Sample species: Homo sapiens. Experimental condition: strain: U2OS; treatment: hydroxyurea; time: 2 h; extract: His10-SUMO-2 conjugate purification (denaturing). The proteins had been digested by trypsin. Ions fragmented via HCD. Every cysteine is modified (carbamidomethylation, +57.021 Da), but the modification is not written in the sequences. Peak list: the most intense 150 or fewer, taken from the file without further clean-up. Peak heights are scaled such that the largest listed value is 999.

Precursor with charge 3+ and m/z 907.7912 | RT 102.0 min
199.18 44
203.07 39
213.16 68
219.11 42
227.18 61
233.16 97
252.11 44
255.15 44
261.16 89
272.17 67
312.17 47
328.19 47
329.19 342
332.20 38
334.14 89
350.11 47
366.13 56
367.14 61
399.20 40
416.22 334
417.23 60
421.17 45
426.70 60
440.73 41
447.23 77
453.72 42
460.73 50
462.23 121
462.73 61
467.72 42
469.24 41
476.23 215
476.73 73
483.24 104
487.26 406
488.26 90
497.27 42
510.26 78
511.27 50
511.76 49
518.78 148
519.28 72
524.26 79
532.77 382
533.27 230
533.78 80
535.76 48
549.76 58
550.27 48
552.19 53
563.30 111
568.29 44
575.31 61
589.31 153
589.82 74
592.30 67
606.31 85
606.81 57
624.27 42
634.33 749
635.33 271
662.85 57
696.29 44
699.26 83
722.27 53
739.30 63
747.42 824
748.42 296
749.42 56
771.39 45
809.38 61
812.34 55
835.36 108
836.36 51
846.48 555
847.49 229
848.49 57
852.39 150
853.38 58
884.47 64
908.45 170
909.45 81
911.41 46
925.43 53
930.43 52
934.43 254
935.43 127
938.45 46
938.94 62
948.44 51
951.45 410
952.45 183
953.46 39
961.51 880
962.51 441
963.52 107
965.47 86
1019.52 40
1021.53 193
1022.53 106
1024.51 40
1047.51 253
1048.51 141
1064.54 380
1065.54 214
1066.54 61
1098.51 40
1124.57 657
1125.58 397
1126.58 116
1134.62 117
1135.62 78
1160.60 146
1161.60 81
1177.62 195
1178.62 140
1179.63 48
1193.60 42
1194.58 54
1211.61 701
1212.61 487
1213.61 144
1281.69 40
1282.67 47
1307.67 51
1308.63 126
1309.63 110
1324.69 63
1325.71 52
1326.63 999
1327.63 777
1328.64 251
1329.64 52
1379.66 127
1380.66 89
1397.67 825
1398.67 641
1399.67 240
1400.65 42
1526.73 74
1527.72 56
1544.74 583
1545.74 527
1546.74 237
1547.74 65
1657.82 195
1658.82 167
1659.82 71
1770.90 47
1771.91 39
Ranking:
  (carb)-HADKEDLVILFADSYDVLFASGPR [99%]
Modifications: carbamylation on the N-terminus | Elemental formula: C123H185N31O39 | Calculated monoisotopic mass: 2720.3446 Da | Error: +2.6 ppm | Protein match: Procollagen-lysine,2-oxoglutarate 5-dioxygenase 1 (PLOD1, Q02809) | Residues: 88-111 | Organism: Homo sapiens | Neutral mass: 2720.352 Da
Fragment ions: 272.17 [y2]; 329.19 [y3]; 416.22 [y4]; 487.26 [y5]; 634.33 [y6]; 747.42 [y7]; 846.48 [y8]; 961.51 [y9]; 1124.57 [y10]; 1211.61 [y11]; 606.31 [y11^2]; 1326.63 [y12]; 1397.67 [y13]; 1544.74 [y14]; 1657.82 [y15]; 1770.90 [y16]; 252.11 [b2]; 367.14 [b3]; 624.27 [b5]; 739.30 [b6]; 852.39 [b7]; 426.70 [b7^2]; 951.45 [b8]; 476.23 [b8^2]; 1064.54 [b9]; 532.77 [b9^2]; 1177.62 [b10]; 589.31 [b10^2]; 1324.69 [b11]; 662.85 [b11^2]; 938.45 [b16^2]; 255.15 [y2-NH3]; 312.17 [y3-NH3]; 399.20 [y4-NH3]; 1193.60 [y11-H2O]; 1194.58 [y11-NH3]; 1308.63 [y12-H2O]; 1379.66 [y13-H2O]; 1526.73 [y14-H2O]; 722.27 [b6-NH3]; 835.36 [b7-NH3]; 934.43 [b8-NH3]; 467.72 [b8-NH3^2]; 1047.51 [b9-NH3]; 524.26 [b9-NH3^2]; 1160.60 [b10-NH3]; 1307.67 [b11-NH3]; 199.18 [int(IL-CO)]; 203.07 [int(DS)]; 213.16 [int(LV)]; 219.11 [int(FA)]; 227.18 [int(IL)]; 233.16 [int(LF-CO)]; 261.16 [int(LF)]; 328.19 [int(DLV)]; 332.20 [int(LFA)]; 334.14 [int(FAD)]; 366.13 [int(DSY)]; 421.17 [int(FADS)]; 447.23 [int(LFAD)]; 417.23 [y4 isotope]; 476.73 [b8^2 isotope]; 488.26 [y5 isotope]; 533.27 [b9^2 isotope]; 533.78 [b9^2 2nd isotope]; 589.82 [b10^2 isotope]; 606.81 [y11^2 isotope]; 635.33 [y6 isotope]; 748.42 [y7 isotope]; 749.42 [y7 2nd isotope]; 836.36 [b7-NH3 isotope]; 847.49 [y8 isotope]; 848.49 [y8 2nd isotope]; 853.38 [b7 isotope]; 935.43 [b8-NH3 isotope]; 938.94 [b16^2 isotope]; 952.45 [b8 isotope]; 953.46 [b8 2nd isotope]; 962.51 [y9 isotope]; 963.52 [y9 2nd isotope]; 1048.51 [b9-NH3 isotope]; 1065.54 [b9 isotope]; 1066.54 [b9 2nd isotope]; 1125.58 [y10 isotope]; 1126.58 [y10 2nd isotope]; 1161.60 [b10-NH3 isotope]; 1178.62 [b10 isotope]; 1179.63 [b10 2nd isotope]; 1212.61 [y11 isotope]; 1213.61 [y11 2nd isotope]; 1309.63 [y12-H2O isotope]; 1327.63 [y12 isotope]; 1328.64 [y12 2nd isotope]; 1329.64 [y12 3rd isotope]; 1380.66 [y13-H2O isotope]; 1398.67 [y13 isotope]; 1399.67 [y13 2nd isotope]; 1527.72 [y14-H2O isotope]; 1545.74 [y14 isotope]; 1546.74 [y14 2nd isotope]; 1547.74 [y14 3rd isotope]; 1658.82 [y15 isotope]; 1659.82 [y15 2nd isotope]; 1771.91 [y16 isotope]